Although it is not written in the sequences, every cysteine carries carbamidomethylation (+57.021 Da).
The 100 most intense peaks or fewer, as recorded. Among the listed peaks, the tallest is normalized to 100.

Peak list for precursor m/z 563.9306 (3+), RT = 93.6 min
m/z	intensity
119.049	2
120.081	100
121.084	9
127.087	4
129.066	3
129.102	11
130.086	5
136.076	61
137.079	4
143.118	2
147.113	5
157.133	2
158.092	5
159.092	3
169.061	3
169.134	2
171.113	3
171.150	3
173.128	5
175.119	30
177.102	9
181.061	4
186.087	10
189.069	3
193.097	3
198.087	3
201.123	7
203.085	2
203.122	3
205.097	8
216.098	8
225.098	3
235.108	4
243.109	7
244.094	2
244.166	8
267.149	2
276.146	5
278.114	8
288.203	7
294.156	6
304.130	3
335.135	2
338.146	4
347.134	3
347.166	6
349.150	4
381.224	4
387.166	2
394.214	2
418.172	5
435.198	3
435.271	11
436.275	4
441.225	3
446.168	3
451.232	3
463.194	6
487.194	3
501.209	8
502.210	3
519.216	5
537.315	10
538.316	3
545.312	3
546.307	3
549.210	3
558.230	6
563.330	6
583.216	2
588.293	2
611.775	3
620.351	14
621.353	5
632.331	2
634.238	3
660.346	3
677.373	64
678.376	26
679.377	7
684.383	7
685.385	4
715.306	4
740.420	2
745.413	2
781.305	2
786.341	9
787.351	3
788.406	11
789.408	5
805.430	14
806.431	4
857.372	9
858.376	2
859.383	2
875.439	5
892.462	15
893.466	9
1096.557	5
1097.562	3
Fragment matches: 175.119 (y1 +R), 288.203 (y2 +L), 435.271 (y3 +F), 620.351 (y5 +GQ), 677.373 (y6 +G), 805.430 (y7 +Q), 892.462 (y8 +S), 1096.557 (y10 +GF), 278.114 (b3 +GGY), 463.194 (b5 +NA), 158.092 (y1-NH3), 546.307 (y4-NH3), 660.346 (y6-NH3), 788.406 (y7-NH3), 875.439 (y8-NH3), 446.168 (b5-NH3), 435.198 (a5), 177.102 (internal-GF-CO), 186.087 (internal-NA), 189.069 (internal-MG), 198.087 (internal-SQ-H2O), 203.085 (internal-AM), 205.097 (internal-GF), 216.098 (internal-SQ), 235.108 (internal-FS), 243.109 (internal-QGG), 335.135 (internal-GYN), 349.150 (internal-YNA), 120.081 (imm. F), 136.076 (imm. Y), 121.084 (imm. F iso1), 137.079 (imm. Y iso1), 436.275 (y3 iso1), 621.353 (y5 iso1), 678.376 (y6 iso1), 679.377 (y6 iso2), 789.408 (y7-NH3 iso1), 806.431 (y7 iso1), 893.466 (y8 iso1), 1097.562 (y10 iso1)
Putative peptide: GGYNAMGFSQGGQFLR
Confidence: near certain
Alternatives: -
Modified residues: none
Share of listed intensity explained: 68%
Backbone bonds with an ion: 10 of 15
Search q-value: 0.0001
Protein: Palmitoyl-protein thioesterase 1 (ppt1, A0A8P4GG57)
Organism: Dicentrarchus labrax
Observed mass: 1688.770 Da
Residues the ladder does not order: G1-Y3, N4-A5, G7-F8, G12-Q13
Probably mixed in: DISHFDAAFFGVHPK, charge 3, m/z 563.28; its peaks: 147.113 (y1), 244.166 (y2), 381.224 (y3), 537.315 (y5), 684.383 (y6), 715.306 (b6), 786.341 (b7)

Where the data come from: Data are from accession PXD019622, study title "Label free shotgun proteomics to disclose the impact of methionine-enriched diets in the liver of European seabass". The sample material stems from Dicentrarchus labrax. The sample: material: liver; time: 85 days of feeding. Cleavage enzyme: trypsin. Measurements were performed with Q Exactive as the instrument.